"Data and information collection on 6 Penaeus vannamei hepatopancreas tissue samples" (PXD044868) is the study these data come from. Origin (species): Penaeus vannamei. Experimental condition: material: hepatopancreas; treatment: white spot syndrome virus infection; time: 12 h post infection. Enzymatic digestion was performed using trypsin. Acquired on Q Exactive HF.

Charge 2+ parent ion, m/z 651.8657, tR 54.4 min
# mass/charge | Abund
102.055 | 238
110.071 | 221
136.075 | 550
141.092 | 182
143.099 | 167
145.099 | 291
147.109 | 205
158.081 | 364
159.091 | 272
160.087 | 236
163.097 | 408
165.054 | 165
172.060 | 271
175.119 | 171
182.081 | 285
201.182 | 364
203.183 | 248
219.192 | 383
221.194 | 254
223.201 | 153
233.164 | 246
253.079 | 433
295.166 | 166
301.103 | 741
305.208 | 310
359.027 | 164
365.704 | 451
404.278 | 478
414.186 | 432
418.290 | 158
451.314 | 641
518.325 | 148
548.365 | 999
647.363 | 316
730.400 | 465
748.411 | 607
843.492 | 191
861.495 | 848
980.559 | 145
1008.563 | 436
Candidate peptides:
1. [iTRAQ8plex]-VNETLFIY (0.99)
Molecular formula: C55[13C]7H95N12[15N]O17
Calculated mass: 1301.7174 Da
Precursor mass error: -0.4 ppm
Matched intensity: 34%
Bonds covered: 7 of 7
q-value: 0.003
Measured neutral mass: 1301.717 Da
Order not shown by the fragments: none
Peak assignments:
m/z 102.055: imm. E
m/z 136.075: imm. Y
m/z 182.081: y1
m/z 295.166: y2
m/z 404.278: b1
m/z 518.325: b2
m/z 647.363: b3
m/z 730.400: b4-H2O
m/z 748.411: b4
m/z 843.492: b5-H2O
m/z 861.495: b5
m/z 1008.563: b6